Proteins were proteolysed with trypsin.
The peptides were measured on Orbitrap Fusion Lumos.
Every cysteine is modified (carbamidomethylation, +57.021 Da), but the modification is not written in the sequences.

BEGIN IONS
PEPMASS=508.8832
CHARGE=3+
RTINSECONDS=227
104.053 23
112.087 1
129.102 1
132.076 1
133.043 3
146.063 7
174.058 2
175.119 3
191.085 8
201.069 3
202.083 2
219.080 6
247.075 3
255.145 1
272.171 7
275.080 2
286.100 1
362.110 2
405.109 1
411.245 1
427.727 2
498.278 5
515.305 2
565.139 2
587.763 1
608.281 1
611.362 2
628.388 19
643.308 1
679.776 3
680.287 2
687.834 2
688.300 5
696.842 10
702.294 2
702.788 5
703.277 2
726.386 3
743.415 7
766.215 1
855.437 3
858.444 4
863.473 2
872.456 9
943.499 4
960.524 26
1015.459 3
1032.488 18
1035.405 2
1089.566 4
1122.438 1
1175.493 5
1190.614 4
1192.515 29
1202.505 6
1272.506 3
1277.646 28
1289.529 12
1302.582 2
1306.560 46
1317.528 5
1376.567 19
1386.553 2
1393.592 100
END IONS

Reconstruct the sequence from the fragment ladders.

Precursor (3+) at m/z 508.8832: neutral mass 1523.628 Da.

From the C-terminus, the y series, with water plus one proton (19.018) as its origin:
y1 175.119: +156.101 = R
y2 272.171: +97.052 = P
y4 515.305: +243.134 = perhaps D + K, or R + S (order unknown)
y5 628.388: +113.083 = L/I
y6 743.415: +115.027 = D
y7 872.456: +129.041 = E
y8 1032.488: +160.032 = C(+57.02)
y9 1192.515: +160.027 = C(+57.02)
y10 1306.560: +114.045 = N
y11 1393.592: +87.032 = S
Final y -> MH+: 131.04 = M

The steps fix MSNCCEDL[243.134]PR, where a mass stands for residues that they leave open. Mass does not tell L from I, so L stands for either.

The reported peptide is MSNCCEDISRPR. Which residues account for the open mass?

243.134 Da is SR, whose residues add up to 243.133.
The peptide's calculated mass is 1523.628 Da.

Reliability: high
Annotated peaks:
mz,ion
175.12,y(1)
272.17,y(2)
515.31,y(4)
628.39,y(5)
743.42,y(6)
872.46,y(7)
1032.49,y(8)
1192.52,y(9)
1306.56,y(10)
1393.59,y(11)
219.08,b(2)
255.15,y(2)-NH3
411.25,y(3)-NH3
498.28,y(4)-NH3
611.36,y(5)-NH3
726.39,y(6)-NH3
855.44,y(7)-NH3
427.73,y(7)-H2O^2+
1015.46,y(8)-NH3
1175.49,y(9)-NH3
587.76,y(9)-H2O^2+
1289.53,y(10)-NH3
1376.57,y(11)-NH3
688.30,y(11)-H2O^2+
201.07,b(2)-H2O
191.09,a(2)
202.08,internal-SN
275.08,internal-NC
362.11,internal-SNC
405.11,internal-CED
565.14,internal-CCED
104.05,imm. M
112.09,imm. R-NH3
133.04,imm. C(cam)